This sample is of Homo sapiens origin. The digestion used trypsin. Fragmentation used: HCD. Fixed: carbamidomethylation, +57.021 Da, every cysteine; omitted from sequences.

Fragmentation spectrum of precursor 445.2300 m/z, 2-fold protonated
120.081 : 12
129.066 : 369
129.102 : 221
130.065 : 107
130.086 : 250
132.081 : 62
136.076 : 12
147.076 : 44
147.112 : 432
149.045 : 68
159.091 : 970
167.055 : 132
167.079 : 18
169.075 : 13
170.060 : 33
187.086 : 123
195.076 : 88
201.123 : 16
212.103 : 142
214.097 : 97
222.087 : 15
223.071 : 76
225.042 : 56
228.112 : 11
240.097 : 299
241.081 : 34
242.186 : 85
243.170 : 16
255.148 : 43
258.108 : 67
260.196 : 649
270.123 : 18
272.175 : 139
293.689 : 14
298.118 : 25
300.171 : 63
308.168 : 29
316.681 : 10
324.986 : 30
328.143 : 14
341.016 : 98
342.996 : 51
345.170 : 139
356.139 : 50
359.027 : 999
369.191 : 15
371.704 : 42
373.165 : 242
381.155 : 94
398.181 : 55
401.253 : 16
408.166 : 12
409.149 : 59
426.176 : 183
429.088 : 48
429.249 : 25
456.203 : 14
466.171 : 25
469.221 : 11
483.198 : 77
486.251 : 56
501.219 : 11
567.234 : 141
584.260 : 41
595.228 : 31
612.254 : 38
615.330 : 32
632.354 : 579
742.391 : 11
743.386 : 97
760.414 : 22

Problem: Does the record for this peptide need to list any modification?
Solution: No, nothing to report.

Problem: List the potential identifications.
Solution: EQWWLK 95%

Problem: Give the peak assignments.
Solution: y1-H2O = 129.10 | y1-NH3 = 130.09 | y1 = 147.11 | imm(W) = 159.09 | b2-H2O = 240.10 | b2-NH3 = 241.08 | y2-H2O = 242.19 | y2-NH3 = 243.17 | b2 = 258.11 | y2 = 260.20 | int(WL-CO) = 272.18 | int(WL) = 300.17 | y4-NH3++ = 308.17 | y4++ = 316.68 | int(WW-CO) = 345.17 | int(WW) = 373.17 | b3-H2O = 426.18 | y3-NH3 = 429.25 | int(WWL) = 486.25 | b4-H2O = 612.25 | y4-NH3 = 615.33 | y4 = 632.35 | y5-NH3 = 743.39 | y5 = 760.41

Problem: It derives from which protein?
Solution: ATP-dependent 6-phosphofructokinase, muscle type (PFKM, P08237), residues 739 to 744 (not unique: other genes encoding it, 1).

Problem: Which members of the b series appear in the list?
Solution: b2.